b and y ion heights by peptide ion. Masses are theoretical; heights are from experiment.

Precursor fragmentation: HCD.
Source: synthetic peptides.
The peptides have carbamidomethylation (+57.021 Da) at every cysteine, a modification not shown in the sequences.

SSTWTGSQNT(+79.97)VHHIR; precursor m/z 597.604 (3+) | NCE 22
MZ 175.07, relInt 12, ion b2+
MZ 175.12, relInt 2, ion y1+
MZ 276.12, relInt 2, ion b3+
MZ 281.66, relInt 4, ion y4++
MZ 425.26, relInt 3, ion y3+
MZ 462.20, relInt 5, ion b4+
MZ 542.76, relInt 2, ion y8++
MZ 563.25, relInt 8, ion b5+
MZ 586.27, relInt 21, ion y9++
MZ 614.78, relInt 60, ion y10++
MZ 665.31, relInt 100, ion y11++
MZ 758.35, relInt 60, ion y12++
MZ 808.87, relInt 39, ion y13++
MZ 852.39, relInt 3, ion y14++

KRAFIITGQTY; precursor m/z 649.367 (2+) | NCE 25
MZ 182.08, relInt 34, ion y1+
MZ 283.13, relInt 73, ion y2+
MZ 285.20, relInt 4, ion b2+
MZ 411.19, relInt 5, ion y3+
MZ 415.77, relInt 3, ion b7++
MZ 468.21, relInt 6, ion y4+
MZ 503.31, relInt 8, ion b4+
MZ 508.31, relInt 54, ion b9++
MZ 558.83, relInt 100, ion b10++
MZ 569.26, relInt 17, ion y5+
MZ 616.39, relInt 29, ion b5+
MZ 682.34, relInt 11, ion y6+
MZ 729.48, relInt 60, ion b6+
MZ 795.42, relInt 1, ion y7+
MZ 830.52, relInt 33, ion b7+
MZ 887.55, relInt 22, ion b8+
MZ 1015.60, relInt 75, ion b9+
MZ 1116.65, relInt 8, ion b10+
MZ 1169.63, relInt 2, ion y10+

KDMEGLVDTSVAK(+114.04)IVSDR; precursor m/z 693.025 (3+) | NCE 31
MZ 175.12, relInt 22, ion y1+
MZ 244.13, relInt 6, ion b2+
MZ 290.15, relInt 8, ion y2+
MZ 375.17, relInt 4, ion b3+
MZ 377.18, relInt 54, ion y3+
MZ 387.20, relInt 3, ion b7++
MZ 416.24, relInt 24, ion y6++
MZ 444.71, relInt 4, ion b8++
MZ 451.76, relInt 31, ion y7++
MZ 476.25, relInt 80, ion y4+
MZ 495.23, relInt 7, ion b9++
MZ 501.29, relInt 12, ion y8++
MZ 504.21, relInt 8, ion b4+
MZ 538.75, relInt 1, ion b10++
MZ 544.81, relInt 5, ion y9++
MZ 561.23, relInt 5, ion b5+
MZ 589.33, relInt 100, ion y5+
MZ 595.33, relInt 6, ion y10++
MZ 652.84, relInt 3, ion y11++
MZ 674.32, relInt 32, ion b6+
MZ 702.38, relInt 2, ion y12++
MZ 744.87, relInt 7, ion b13++
MZ 773.39, relInt 27, ion b7+
MZ 787.43, relInt 6, ion y14++
MZ 801.41, relInt 4, ion b14++
MZ 831.47, relInt 59, ion y6+
MZ 850.95, relInt 1, ion b15++
MZ 851.95, relInt 2, ion y15++
MZ 888.41, relInt 24, ion b8+
MZ 902.51, relInt 93, ion y7+
MZ 917.47, relInt 2, ion y16++
MZ 974.99, relInt 2, ion y17++
MZ 989.46, relInt 11, ion b9+
MZ 1001.57, relInt 17, ion y8+
MZ 1076.49, relInt 23, ion b10+
MZ 1088.61, relInt 13, ion y9+
MZ 1175.56, relInt 13, ion b11+
MZ 1189.65, relInt 5, ion y10+
MZ 1246.60, relInt 14, ion b12+
MZ 1304.68, relInt 8, ion y11+
MZ 1403.75, relInt 2, ion y12+

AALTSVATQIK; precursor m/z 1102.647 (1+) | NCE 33
MZ 143.08, relInt 6, ion b2+
MZ 147.11, relInt 10, ion y1+
MZ 256.17, relInt 32, ion b3+
MZ 260.20, relInt 34, ion y2+
MZ 357.21, relInt 46, ion b4+
MZ 388.26, relInt 34, ion y3+
MZ 444.25, relInt 28, ion b5+
MZ 489.30, relInt 100, ion y4+
MZ 543.31, relInt 44, ion b6+
MZ 560.34, relInt 88, ion y5+
MZ 614.35, relInt 29, ion b7+
MZ 659.41, relInt 30, ion y6+
MZ 715.40, relInt 15, ion b8+
MZ 746.44, relInt 33, ion y7+
MZ 843.46, relInt 13, ion b9+
MZ 847.49, relInt 17, ion y8+
MZ 956.54, relInt 10, ion b10+
MZ 960.57, relInt 7, ion y9+

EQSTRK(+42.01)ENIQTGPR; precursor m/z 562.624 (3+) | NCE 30
MZ 175.12, relInt 3, ion y1+
MZ 258.11, relInt 6, ion b2+
MZ 272.17, relInt 3, ion y2+
MZ 279.65, relInt 2, ion y5++
MZ 329.19, relInt 15, ion y3+
MZ 336.20, relInt 1, ion y6++
MZ 430.24, relInt 46, ion y4+
MZ 508.24, relInt 4, ion b8++
MZ 558.30, relInt 66, ion y5+
MZ 564.79, relInt 2, ion b9++
MZ 602.29, relInt 2, ion b5+
MZ 620.84, relInt 9, ion y10++
MZ 671.38, relInt 27, ion y6+
MZ 714.88, relInt 100, ion y12++
MZ 778.91, relInt 4, ion y13++
MZ 785.43, relInt 12, ion y7+
MZ 914.47, relInt 1, ion y8+
MZ 1015.48, relInt 8, ion b8+
MZ 1128.56, relInt 2, ion b9+

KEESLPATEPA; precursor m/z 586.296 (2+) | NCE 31
MZ 187.11, relInt 100, ion y2+
MZ 258.14, relInt 1, ion b2+
MZ 387.19, relInt 2, ion b3+
MZ 585.29, relInt 5, ion y6+
MZ 587.30, relInt 18, ion b5+
MZ 755.39, relInt 6, ion b7+
MZ 856.44, relInt 5, ion b8+
MZ 985.48, relInt 28, ion b9+

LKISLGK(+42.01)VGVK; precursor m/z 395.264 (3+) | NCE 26
MZ 147.11, relInt 32, ion y1+
MZ 201.64, relInt 8, ion y4++
MZ 242.19, relInt 18, ion b2+
MZ 246.18, relInt 9, ion y2+
MZ 278.20, relInt 1, ion b5++
MZ 286.69, relInt 8, ion y5++
MZ 303.20, relInt 68, ion y3+
MZ 315.20, relInt 9, ion y6++
MZ 355.27, relInt 8, ion b3+
MZ 371.74, relInt 5, ion y7++
MZ 391.76, relInt 4, ion b7++
MZ 402.27, relInt 84, ion y4+
MZ 442.30, relInt 17, ion b4+
MZ 471.80, relInt 2, ion y9++
MZ 535.85, relInt 34, ion y10++
MZ 555.39, relInt 9, ion b5+
MZ 572.38, relInt 24, ion y5+
MZ 612.41, relInt 6, ion b6+
MZ 629.40, relInt 100, ion y6+
MZ 742.48, relInt 10, ion y7+
MZ 782.51, relInt 15, ion b7+
MZ 829.51, relInt 22, ion y8+
MZ 938.60, relInt 2, ion b9+
MZ 942.60, relInt 4, ion y9+